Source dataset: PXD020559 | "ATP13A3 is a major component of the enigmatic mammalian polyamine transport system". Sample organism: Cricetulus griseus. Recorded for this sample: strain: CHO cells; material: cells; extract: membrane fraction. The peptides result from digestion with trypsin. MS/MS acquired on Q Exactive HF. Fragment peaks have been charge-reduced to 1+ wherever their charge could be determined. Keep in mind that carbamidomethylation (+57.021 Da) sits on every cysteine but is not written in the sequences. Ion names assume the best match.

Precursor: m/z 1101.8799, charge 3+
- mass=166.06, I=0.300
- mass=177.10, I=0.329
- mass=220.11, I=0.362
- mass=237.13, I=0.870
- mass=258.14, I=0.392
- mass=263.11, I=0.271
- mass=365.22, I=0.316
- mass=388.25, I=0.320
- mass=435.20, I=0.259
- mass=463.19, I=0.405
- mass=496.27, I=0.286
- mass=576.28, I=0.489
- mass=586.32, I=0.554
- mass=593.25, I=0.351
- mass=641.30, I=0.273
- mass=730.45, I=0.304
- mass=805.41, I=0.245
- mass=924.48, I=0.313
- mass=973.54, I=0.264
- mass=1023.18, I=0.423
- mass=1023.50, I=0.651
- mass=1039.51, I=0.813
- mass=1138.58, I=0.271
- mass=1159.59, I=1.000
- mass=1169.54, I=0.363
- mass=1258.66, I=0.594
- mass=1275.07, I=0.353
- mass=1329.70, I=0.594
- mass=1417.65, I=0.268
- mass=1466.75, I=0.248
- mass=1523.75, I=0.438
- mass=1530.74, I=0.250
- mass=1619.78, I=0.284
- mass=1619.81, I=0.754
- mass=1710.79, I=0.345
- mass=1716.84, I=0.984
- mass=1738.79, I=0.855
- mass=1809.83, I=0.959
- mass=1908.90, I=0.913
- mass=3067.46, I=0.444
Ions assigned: {"y3 +LQK": 388.25, "y6 +QTL": 730.45, "y9 +GAD": 973.54, "y11 +GE": 1159.59, "y12 +V": 1258.66, "y13 +A": 1329.70, "y14 +H": 1466.75, "y29": 3067.46, "b2 +VH": 237.13, "b19++": 1023.50, "y2-NH3": 258.14, "int(PPGI)": 365.22}
Proposed sequence: VHPPGIMSILDDVCATMHAVGEGADQTLLQK
Certainty: 90%
Other possibilities: n/a
Modified residues: only the fixed ones | Calculated mass: 3302.6098 Da | Mass error: +2.5 ppm